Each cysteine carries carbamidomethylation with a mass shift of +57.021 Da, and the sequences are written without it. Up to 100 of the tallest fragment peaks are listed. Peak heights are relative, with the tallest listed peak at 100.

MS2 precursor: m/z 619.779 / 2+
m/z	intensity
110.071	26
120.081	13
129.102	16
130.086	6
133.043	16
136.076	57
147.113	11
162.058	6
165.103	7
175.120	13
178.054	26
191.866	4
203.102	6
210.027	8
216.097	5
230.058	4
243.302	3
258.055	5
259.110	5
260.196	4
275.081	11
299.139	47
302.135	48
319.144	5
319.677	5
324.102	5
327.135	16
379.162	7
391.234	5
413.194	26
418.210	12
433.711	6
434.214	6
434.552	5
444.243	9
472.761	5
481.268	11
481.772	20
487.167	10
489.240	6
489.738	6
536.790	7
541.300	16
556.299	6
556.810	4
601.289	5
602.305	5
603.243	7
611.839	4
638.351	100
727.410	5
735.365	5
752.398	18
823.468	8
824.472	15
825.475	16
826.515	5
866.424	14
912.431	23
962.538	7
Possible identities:
  YYCNPPPAEK (prob. 0.99)
Calculated mass: 1237.5438 Da
Bond coverage: 6 of 9
From protein: Regulator of nonsense transcripts 2 (UPF2, Q9HAU5)
Position in protein: 753-762
Fragment matches:
147.113: y1
444.243: y4
541.300: y5
638.351: y6
319.677: y6++
752.398: y7
912.431: y8
327.135: b2
487.167: b3
129.102: y1-H2O
130.086: y1-NH3
735.365: y7-NH3
299.139: a2
275.081: internal CN
324.102: internal YC
133.043: C(cam) immonium
136.076: Y immonium

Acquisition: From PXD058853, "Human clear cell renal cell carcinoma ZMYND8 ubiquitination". Origin (species): Homo sapiens. Conditions of this sample: strain: HEK293T; material: cell lysate immunoprecipitate; genotype: overexpression of tagged ZMYND8, ubiquitin and SPOP. The enzyme used for digestion was trypsin. The peptides were measured on LTQ Orbitrap Elite. The software merged each recognised isotope cluster into one peak at charge 1.